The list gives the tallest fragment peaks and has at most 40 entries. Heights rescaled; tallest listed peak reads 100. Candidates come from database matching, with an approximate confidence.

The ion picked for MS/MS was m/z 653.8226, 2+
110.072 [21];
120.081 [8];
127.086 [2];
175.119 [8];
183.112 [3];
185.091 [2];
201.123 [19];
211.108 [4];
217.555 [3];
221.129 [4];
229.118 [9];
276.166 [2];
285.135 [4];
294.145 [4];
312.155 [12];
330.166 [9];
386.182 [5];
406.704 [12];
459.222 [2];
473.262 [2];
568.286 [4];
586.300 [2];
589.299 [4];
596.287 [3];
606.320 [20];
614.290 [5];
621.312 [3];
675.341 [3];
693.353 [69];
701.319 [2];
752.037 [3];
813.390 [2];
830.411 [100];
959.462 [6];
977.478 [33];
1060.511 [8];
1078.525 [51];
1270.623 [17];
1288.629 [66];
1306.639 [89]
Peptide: EVTFHSGSSVTR
Probability: 0.99
Calculated mass: 1305.6313 Da
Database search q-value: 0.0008
Source protein: Dual serine/threonine and tyrosine protein kinase (DSTYK, Q6XUX3)
Position in protein: 528-539
Protein's organism: Homo sapiens
Neutral mass: 1305.631 Da
Order taken from the database: G7-V10
Matched peaks: 110.072 immonium H, 120.081 immonium F, 175.119 y1, 201.123 a2, 211.108 b2-18, 229.118 b2, 276.166 y2, 285.135 int FH, 312.155 b3-18, 330.166 b3, 386.182 int TFH, 406.704 y8-18^2+, 459.222 b4-18, 586.300 a5, 589.299 y11^2+, 596.287 b5-18, 606.320 y6, 614.290 b5, 675.341 y7-18, 693.353 y7, 701.319 b6, 813.390 y8-17, 830.411 y8, 959.462 y9-18, 977.478 y9, 1060.511 y10-18, 1078.525 y10, 1306.639 prec

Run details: Taxon: Homo sapiens. Conditions of this sample: extract: MHC class I immunoprecipitated peptides. Protease: none. MS/MS acquired on orbitrap.